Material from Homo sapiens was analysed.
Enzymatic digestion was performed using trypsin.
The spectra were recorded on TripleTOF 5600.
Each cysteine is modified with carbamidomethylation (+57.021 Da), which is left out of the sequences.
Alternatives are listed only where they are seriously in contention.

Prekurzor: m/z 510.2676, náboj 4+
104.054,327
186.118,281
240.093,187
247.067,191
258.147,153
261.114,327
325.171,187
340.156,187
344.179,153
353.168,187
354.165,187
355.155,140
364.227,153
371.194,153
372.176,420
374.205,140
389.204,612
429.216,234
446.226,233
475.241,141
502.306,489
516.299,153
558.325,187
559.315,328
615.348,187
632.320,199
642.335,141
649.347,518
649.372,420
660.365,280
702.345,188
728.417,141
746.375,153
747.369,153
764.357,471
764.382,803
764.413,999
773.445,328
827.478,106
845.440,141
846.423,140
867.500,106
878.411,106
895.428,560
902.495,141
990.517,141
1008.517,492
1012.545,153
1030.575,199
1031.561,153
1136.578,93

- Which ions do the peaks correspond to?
  y4 502.31 | y5 +F 649.37 | y6 +D 764.38 | y7 +M 895.43 | y8 +L 1008.52 | y9 +Q 1136.58 | b5 559.32 | b6 +T 660.37 | b7 +L 773.45 | b8 +E 902.50 | b9 +Q 1030.58 | y2-NH3 258.15 | y6-H2O 746.38 | y6-NH3 747.37 | y7-NH3 878.41 | y8-H2O 990.52 | b4-NH3 429.22 | b9-H2O 1012.55 | internal TLE 344.18 | internal LEQ 371.19 | internal PYL 374.21 | immonium M 104.05

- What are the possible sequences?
  GKPYLTLEQLMDFINQK
Est. probability: 99%

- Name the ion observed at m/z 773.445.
  Ion b7 is the peak at m/z 773.445: the first 7 residues (GKPYLTL), charge 1+.

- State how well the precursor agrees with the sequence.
  Calculated m/z 510.2724 implies an error of -9.4 ppm.

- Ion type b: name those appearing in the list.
  b5, b6, b7, b8 and b9.